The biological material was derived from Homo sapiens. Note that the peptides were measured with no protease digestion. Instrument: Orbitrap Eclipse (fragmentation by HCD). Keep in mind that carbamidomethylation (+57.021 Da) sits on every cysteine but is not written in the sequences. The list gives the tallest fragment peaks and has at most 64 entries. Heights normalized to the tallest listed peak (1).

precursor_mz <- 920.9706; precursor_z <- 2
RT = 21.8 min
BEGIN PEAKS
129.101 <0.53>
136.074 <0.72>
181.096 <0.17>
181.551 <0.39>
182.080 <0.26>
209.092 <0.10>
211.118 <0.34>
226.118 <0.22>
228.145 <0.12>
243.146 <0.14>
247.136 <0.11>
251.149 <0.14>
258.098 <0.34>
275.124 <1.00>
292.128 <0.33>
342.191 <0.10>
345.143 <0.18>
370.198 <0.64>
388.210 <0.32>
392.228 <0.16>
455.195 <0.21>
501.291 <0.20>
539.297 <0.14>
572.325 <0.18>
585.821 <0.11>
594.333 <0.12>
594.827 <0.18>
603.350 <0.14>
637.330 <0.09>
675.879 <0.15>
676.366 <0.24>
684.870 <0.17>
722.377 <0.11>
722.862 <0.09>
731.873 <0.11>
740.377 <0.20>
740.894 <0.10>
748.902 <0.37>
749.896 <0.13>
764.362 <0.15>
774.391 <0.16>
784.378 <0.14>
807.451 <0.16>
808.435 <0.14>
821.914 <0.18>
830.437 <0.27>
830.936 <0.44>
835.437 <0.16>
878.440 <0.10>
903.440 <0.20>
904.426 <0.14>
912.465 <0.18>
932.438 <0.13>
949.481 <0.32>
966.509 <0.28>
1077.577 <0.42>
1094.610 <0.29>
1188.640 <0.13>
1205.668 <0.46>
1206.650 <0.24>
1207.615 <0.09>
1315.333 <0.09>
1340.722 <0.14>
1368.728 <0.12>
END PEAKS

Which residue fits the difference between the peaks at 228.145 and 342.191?
Spacing 114.046 -> asparagine (N), residue mass 114.043.

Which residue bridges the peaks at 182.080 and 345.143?
The gap comes to 163.063. The residue that fits is tyrosine (Y), residue mass 163.063.

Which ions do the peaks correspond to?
[(182.080, "y1 +Y"), (345.143, "y2 +Y"), (764.362, "y5 +KYQ"), (228.145, "b2 +AR"), (342.191, "b3 +N"), (835.437, "b7"), (949.481, "b8 +N"), (1077.577, "b9 +K"), (539.297, "b9^2"), (1205.668, "b10 +K"), (603.350, "b10^2"), (1368.728, "b11 +Y"), (684.870, "b11^2"), (748.902, "b12^2 +Q"), (830.437, "b13^2 +Y"), (455.195, "y3-H2O"), (211.118, "b2-NH3"), (1188.640, "b10-NH3"), (594.333, "b10-H2O^2"), (594.827, "b10-NH3^2"), (675.879, "b11-H2O^2"), (676.366, "b11-NH3^2"), (740.377, "b12-NH3^2"), (821.914, "b13-NH3^2"), (912.465, "precursor-NH3^2"), (243.146, "internal-NK"), (292.128, "internal-YQ"), (136.074, "immonium Y"), (830.936, "b13^2 13C")]

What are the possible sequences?
1) ARNKTTYNKKYQYY, probability 99%

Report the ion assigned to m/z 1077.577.
What appears at m/z 1077.577 is b9, namely the first 9 residues (ARNKTTYNK), charge 1+.

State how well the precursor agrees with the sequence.
m/z (calc) = 920.9707; error = -0.1 ppm.